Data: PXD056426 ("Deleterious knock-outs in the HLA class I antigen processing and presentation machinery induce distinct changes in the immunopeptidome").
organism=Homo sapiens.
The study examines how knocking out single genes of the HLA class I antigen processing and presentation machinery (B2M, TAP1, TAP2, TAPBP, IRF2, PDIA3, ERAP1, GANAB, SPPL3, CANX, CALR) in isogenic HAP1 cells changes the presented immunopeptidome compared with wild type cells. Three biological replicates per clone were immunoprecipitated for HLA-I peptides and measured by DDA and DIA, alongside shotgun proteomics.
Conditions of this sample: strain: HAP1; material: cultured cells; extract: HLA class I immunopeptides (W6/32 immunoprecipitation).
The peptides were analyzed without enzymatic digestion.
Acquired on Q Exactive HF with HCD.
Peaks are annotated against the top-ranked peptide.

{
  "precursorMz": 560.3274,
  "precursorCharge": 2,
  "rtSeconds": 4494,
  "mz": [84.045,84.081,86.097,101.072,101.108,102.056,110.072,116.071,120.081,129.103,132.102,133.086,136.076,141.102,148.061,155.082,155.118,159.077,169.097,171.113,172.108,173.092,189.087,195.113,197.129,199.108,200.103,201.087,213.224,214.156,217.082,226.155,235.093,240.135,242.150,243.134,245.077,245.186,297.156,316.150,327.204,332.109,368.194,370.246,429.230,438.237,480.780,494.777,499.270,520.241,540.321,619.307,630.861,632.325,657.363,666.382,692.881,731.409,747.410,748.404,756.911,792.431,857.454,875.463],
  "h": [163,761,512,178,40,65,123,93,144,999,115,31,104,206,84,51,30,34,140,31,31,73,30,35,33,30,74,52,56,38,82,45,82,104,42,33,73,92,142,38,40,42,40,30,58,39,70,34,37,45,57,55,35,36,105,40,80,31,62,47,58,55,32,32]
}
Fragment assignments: 132.102 y1 +L; 245.186 y2 +I; 520.241 b4; 619.307 b5 +V; 747.410 b6 +K; 875.463 b7 +Q; 438.237 b7++; 494.777 b8++ +I; 240.135 b2-H2O; 857.454 b7-H2O; 429.230 b7-H2O++; 101.108 a1; 370.246 internal-KQI; 84.045 Imm-E-H2O; 84.081 Imm-K-NH3; 86.097 Imm-L/I; 101.072 Imm-Q; 102.056 Imm-E; 120.081 Imm-F
Proposed peptide: KEFDVKQIL 0.99
Backbone bonds with an ion: 5 of 8; Observed mass: 1118.640 Da